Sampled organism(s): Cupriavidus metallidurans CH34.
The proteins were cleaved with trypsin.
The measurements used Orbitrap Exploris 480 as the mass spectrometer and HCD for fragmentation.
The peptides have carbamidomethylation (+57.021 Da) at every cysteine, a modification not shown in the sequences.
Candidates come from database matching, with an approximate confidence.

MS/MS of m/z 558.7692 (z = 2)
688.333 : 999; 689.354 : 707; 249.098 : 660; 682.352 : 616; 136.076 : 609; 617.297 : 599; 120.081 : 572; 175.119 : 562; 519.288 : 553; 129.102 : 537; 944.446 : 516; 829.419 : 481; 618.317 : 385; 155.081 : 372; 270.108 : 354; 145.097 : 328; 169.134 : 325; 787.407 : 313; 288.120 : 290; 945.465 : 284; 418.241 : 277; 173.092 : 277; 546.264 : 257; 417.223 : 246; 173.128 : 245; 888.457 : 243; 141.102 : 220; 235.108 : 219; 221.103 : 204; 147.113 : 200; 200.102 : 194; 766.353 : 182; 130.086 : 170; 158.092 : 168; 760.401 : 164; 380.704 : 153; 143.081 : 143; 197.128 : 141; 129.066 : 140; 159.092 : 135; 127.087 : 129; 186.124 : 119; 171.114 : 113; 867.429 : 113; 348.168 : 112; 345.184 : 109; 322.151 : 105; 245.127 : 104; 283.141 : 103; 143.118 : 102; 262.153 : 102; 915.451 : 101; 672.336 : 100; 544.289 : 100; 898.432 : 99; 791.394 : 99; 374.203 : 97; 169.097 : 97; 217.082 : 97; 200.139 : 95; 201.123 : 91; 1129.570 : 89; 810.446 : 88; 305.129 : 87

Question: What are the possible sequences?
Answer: ATDFYTGVSR
Match confidence: 99%
Competing matches: none found

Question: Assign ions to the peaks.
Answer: 120.081 immonium F; 136.076 immonium Y; 145.097 a2+; 155.081 b2-H2O+; 158.092 y1-NH3+; 173.092 b2+; 175.119 y1+; 245.127 y2-NH3+; 262.153 y2+; 270.108 b3-H2O+; 288.120 b3+; 418.241 y4+; 519.288 y5+; 682.352 y6+; 829.419 y7+; 944.446 y8+